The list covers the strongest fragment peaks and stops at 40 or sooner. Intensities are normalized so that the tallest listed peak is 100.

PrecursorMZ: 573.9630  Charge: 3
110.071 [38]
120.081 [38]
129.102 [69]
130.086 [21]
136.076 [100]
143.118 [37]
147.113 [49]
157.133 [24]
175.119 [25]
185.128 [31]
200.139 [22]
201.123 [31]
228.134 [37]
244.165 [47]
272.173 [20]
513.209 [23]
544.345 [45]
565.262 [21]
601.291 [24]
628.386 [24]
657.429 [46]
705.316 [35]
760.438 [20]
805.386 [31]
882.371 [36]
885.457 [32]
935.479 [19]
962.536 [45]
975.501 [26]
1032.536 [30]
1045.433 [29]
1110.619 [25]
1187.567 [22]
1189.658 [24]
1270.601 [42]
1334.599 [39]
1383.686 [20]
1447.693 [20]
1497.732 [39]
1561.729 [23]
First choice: EYTHPQSGYLNLAVK, probable
Molecular formula: C78H118N20O24
Theoretical neutral mass: 1718.8628 Da
Error: +2.5 ppm
Explained intensity: 36%
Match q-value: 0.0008
Precursor neutral mass: 1718.867 Da
Order not fixed by the main ion series: E1-H4, P5-Y9, N11-V14
Peaks accounted for:
ion	m/z
imm H	110.071
y(1)-18	129.102
y(1)-17	130.086
imm Y	136.076
y(1)	147.113
b(4)-18	513.209
y(5)	544.345
y(6)	657.429
b(8)-18	882.371
b(9)-18	1045.433
y(11)	1189.658

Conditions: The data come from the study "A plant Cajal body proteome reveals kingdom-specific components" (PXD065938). The sample derives from Nicotiana benthamiana. Conditions of this sample: material: leaf nuclear fractions and isolated Cajal bodies; extract: fluorescence-activated sorted nuclei and particles, crosslink reversed; method: label-free, Orbitrap Exploris 480, top20 HCD; pooled peak list. Proteolysis was carried out with trypsin. Charge deconvolution was applied to those fragments whose charge was readable.